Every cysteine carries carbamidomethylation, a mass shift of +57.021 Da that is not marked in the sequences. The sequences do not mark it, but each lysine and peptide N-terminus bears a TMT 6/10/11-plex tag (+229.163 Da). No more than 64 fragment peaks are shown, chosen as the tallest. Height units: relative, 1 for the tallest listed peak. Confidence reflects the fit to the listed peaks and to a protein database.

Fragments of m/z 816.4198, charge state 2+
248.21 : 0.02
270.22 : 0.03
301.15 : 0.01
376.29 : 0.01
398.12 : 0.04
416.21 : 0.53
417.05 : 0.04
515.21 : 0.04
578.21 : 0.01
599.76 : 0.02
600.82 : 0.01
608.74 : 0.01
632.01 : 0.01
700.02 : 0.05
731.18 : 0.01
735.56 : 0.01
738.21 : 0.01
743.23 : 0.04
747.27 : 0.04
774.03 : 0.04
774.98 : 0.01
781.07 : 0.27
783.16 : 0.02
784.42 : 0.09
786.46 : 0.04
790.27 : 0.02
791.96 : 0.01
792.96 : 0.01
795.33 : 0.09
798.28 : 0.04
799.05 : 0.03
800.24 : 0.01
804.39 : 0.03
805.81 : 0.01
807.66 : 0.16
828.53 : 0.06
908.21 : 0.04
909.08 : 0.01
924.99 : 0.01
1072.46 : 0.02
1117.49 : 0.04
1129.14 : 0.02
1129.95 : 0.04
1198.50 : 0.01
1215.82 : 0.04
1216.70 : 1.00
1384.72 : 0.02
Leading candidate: ATPATEESTVPATQ, 0.80; alternatively something else, 0.20
Identified fragments:
y4: 416.21
y5: 515.21
b9: 1117.49
b10: 1216.70
b12: 1384.72
y4-H2O: 398.12
parent-H2O²⁺: 807.66
y4 13C: 417.05

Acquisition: Species: Mus musculus. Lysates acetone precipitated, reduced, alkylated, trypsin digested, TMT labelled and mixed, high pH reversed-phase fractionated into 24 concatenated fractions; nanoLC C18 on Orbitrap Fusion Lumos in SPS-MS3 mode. Digestion protease: trypsin. Ion dissociation was performed by CID. Fragment m/z values are accurate only to about 0.5.